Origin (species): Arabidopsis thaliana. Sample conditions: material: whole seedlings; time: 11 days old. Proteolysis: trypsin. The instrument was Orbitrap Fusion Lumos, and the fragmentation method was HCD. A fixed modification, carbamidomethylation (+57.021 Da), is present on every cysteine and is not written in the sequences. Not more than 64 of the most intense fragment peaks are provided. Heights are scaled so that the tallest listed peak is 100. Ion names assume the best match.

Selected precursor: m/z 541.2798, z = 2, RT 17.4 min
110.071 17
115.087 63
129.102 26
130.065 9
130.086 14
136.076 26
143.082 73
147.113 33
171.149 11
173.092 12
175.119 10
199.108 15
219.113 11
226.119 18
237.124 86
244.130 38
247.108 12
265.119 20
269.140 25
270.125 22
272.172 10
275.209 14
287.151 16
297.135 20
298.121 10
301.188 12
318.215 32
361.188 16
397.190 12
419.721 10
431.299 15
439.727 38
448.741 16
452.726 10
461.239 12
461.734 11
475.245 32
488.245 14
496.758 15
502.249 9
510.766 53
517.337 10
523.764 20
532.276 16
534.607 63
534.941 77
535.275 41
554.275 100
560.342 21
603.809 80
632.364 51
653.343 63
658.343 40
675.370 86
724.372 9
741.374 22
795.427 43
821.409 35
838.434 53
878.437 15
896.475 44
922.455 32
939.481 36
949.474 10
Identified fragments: 115.087 a2 | 129.102 y1-18 | 130.086 y1-17 | 136.076 imm Y | 143.082 b2 | 147.113 y1 | 226.119 b3-18 | 244.130 b3 | 301.188 y2-17 | 318.215 y2 | 419.721 y6^2+ | 431.299 y3 | 461.239 y7-18^2+ | 461.734 y7-17^2+ | 496.758 y8-18^2+ | 532.276 precursor-18^2+ | 560.342 y4 | 658.343 y5-17 | 675.370 y5 | 821.409 y6-17 | 838.434 y6 | 922.455 y7-17 | 939.481 y7
Peptide candidates:
#1 AATYDEIK[Carbamyl]K, probability 0.90
Modifications: carbamylation on K8 | Mass error: -0.1 ppm | Matched intensity: 38% | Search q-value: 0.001